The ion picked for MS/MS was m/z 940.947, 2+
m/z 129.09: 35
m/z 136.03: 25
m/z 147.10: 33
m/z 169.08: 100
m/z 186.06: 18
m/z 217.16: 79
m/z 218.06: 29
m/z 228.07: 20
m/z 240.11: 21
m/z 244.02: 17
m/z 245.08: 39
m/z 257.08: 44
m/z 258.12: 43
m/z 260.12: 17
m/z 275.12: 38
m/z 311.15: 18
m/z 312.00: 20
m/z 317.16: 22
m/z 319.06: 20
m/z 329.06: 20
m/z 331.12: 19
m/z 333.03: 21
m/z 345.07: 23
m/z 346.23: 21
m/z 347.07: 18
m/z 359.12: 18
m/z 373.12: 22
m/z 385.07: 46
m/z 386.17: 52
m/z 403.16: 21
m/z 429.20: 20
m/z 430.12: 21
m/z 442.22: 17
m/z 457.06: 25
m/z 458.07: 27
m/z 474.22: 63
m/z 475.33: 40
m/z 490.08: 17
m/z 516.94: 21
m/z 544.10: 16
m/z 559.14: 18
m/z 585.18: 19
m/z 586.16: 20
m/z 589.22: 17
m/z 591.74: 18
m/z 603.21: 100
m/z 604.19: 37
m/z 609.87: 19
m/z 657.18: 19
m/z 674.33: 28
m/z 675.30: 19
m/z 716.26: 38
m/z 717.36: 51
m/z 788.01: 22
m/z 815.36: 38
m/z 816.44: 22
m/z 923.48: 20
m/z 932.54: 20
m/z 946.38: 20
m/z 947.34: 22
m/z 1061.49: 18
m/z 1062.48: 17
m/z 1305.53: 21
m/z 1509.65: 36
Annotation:
m/z 147.10: y1 +K
m/z 275.12: y2 +Q
m/z 403.16: y3 +Q
m/z 474.22: y4 +A
m/z 603.21: y5 +E
m/z 716.26: y6 +I
m/z 815.36: y7 +V
m/z 946.38: y8 +M
m/z 1061.49: y9 +D
m/z 245.08: b2 +LM
m/z 373.12: b3 +Q
m/z 430.12: b4 +G
m/z 129.09: y1-H2O
m/z 257.08: y2-H2O
m/z 385.07: y3-H2O
m/z 386.17: y3-NH3
m/z 585.18: y5-H2O
m/z 586.16: y5-NH3
m/z 228.07: b2-NH3
m/z 559.14: b5-H2O
m/z 674.33: b6-NH3
m/z 217.16: a2
m/z 345.07: a3
m/z 604.19: y5 13C
m/z 816.44: y7 13C
Call: LMQGFNEDMVIEAQQK, very high
Modifications: none; Calculated monoisotopic mass: 1879.8808 Da; Matched intensity: 48%; Backbone bonds with an ion: 12 of 15; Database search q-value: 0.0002; Protein match: Histone acetyltransferase type B catalytic subunit (HAT1, O14929); Protein positions: 305-320; Taxon: Homo sapiens; Precursor neutral mass: 1879.879 Da; Order taken from the database: L1-M2, F5-E7

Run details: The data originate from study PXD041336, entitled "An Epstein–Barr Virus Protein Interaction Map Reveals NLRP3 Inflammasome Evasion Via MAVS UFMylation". The sample under study is from Homo sapiens. The digestion used trypsin. The instrument was Orbitrap Fusion Lumos, and the fragmentation method was HCD. Expect fragment mass errors of up to 0.5 m/z.